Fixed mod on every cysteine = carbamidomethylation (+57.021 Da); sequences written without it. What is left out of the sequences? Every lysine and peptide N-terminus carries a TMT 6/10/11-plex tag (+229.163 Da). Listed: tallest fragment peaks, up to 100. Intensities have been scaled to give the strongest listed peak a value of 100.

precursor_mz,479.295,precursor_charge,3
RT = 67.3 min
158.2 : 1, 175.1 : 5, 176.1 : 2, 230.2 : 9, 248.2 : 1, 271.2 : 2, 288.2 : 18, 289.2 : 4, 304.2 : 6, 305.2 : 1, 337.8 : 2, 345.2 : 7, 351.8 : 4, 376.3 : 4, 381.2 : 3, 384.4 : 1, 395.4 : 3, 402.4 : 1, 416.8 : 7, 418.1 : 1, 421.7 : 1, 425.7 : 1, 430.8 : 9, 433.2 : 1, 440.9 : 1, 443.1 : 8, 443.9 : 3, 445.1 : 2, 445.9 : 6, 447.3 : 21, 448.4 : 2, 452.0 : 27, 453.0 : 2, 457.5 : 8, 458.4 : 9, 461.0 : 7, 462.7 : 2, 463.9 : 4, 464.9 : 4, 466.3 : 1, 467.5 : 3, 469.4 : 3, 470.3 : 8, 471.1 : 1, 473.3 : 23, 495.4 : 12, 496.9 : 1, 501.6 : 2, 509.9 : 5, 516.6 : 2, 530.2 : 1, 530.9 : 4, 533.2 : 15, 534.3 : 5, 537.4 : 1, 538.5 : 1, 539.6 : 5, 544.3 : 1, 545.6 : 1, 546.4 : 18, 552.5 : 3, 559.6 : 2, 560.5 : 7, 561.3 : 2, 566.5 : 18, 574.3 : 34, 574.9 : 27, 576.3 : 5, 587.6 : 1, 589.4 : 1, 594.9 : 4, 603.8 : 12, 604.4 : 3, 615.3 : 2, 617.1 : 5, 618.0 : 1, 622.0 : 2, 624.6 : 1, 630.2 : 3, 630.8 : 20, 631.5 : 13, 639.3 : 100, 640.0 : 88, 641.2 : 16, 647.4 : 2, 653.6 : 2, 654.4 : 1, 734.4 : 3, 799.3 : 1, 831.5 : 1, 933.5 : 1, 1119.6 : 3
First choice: DKSAEAK
Estimated confidence: 0.99
Explained intensity: 17%
Bond coverage: 6 of 6
Observed mass: 1434.863 Da
Order not shown by the fragments: none
Explained peaks: y1 376.3; y2 447.3; y3 576.3; y4 647.4; y5 734.4; y6^2 546.4; b1 345.2; b2^2 351.8; b3^2 395.4; b4^2 430.8; b5^2 495.4; b6^2 530.9; parent-H2O^3 473.3; y2 isotope 448.4

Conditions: Organism(s): Rattus norvegicus. Recorded for this sample: strain: Han Wistar (RjHan:WI); time: 12 weeks on diet; diet: CDAA and CSAA animals mixed in one TMT plex. For digestion, trypsin was used. Which instrument and fragmentation? Orbitrap Fusion Lumos and CID. The fragment scans are low resolution (about ±0.5 m/z).